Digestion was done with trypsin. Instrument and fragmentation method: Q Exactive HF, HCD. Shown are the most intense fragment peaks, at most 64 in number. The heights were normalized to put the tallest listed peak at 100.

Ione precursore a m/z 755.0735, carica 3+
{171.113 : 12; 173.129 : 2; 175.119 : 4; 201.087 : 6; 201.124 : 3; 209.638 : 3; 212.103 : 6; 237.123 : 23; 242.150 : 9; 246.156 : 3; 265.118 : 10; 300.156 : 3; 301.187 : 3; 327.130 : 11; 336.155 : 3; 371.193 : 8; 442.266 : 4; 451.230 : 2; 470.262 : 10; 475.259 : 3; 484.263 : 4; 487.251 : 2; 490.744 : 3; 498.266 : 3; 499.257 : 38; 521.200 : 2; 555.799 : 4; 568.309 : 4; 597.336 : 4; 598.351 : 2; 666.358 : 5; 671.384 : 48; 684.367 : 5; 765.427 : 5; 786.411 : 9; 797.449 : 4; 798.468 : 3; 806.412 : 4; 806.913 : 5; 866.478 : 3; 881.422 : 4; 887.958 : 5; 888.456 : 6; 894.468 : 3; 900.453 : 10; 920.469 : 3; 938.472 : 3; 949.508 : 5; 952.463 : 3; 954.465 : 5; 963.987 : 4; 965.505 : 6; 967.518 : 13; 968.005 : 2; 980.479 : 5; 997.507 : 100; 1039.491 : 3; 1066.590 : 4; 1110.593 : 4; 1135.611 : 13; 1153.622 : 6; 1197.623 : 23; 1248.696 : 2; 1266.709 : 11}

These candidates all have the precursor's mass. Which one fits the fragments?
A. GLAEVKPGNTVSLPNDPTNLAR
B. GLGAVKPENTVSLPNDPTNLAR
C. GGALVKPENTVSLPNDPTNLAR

It is A, GLAEVKPGNTVSLPNDPTNLAR.

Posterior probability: 0.99
Assigned peaks: 175.12 y1; 246.16 y2; 671.38 y6; 786.41 y7; 900.45 y8; 997.51 y9; 499.26 y9^2; 1110.59 y10; 555.80 y10^2; 1197.62 y11; 171.11 b2; 242.15 b3; 371.19 b4; 470.26 b5; 598.35 b6; 866.48 b9; 967.52 b10; 484.26 b10^2; 1066.59 b11; 1153.62 b12; 1266.71 b13; 980.48 y9-NH3; 490.74 y9-NH3^2; 949.51 b10-H2O; 475.26 b10-H2O^2; 1135.61 b12-H2O; 568.31 b12-H2O^2; 1248.70 b13-H2O; 442.27 a5; 173.13 int(TV-CO); 201.09 int(AE); 201.12 int(TV); 212.10 int(PN); 300.16 int(AEV); 327.13 int(PND)